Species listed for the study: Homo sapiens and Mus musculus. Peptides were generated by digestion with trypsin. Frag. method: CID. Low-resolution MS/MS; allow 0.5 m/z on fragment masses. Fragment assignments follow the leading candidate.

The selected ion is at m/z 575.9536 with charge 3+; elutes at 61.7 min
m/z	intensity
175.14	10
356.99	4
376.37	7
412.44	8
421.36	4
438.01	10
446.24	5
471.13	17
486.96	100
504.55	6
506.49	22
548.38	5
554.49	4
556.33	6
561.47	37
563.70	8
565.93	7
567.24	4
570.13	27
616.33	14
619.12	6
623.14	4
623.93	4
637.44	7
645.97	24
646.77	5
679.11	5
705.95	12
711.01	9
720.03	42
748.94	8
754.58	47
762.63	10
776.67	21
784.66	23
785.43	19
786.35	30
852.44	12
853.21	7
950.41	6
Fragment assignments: 486.96 -> b_7^2; 754.58 -> y_6; 720.03 -> b_11^2; 570.13 -> p-H2O^3; 776.67 -> b_12^2; 175.14 -> y_1; 711.01 -> b_11-H2O^2; 637.44 -> b_10-H2O^2; 556.33 -> y_9^2; 446.24 -> y_7^2
Sequence: (tmt)-SGLQGYDMSTFIR with a sodium ion in place of a proton (+21.982 Da); the site is not settled
Confidence in the match: 90%